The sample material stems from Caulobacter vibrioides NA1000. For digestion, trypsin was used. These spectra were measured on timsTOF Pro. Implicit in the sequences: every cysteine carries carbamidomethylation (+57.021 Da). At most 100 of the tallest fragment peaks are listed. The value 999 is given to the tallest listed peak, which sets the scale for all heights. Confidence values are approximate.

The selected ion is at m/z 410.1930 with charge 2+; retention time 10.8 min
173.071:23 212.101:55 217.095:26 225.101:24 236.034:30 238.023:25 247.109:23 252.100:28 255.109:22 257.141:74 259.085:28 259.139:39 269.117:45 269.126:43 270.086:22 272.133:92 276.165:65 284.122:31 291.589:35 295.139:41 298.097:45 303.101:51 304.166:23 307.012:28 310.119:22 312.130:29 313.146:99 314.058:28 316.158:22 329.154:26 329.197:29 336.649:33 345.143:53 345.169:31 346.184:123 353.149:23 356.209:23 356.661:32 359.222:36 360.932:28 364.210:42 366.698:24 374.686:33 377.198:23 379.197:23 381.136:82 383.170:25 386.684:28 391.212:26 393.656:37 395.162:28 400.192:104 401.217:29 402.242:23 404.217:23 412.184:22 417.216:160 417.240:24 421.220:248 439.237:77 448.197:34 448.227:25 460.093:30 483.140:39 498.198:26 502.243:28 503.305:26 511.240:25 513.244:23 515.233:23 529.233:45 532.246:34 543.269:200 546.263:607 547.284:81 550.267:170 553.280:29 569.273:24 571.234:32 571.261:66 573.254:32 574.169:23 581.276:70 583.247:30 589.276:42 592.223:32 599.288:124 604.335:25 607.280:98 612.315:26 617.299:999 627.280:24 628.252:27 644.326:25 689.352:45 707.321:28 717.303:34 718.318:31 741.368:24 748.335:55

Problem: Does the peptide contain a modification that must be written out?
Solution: Modifications to report: none.

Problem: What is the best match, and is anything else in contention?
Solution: AMAEAGNR (very high)

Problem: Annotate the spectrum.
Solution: 272.13 y(2)-17, 329.15 y(3)-17, 346.18 y(3), 400.19 y(4)-17, 417.22 y(4), 529.23 y(5)-17, 546.26 y(5), 599.29 y(6)-18, 617.30 y(6), 628.25 b(7)-17, 748.34 y(7)

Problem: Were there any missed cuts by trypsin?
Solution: None present.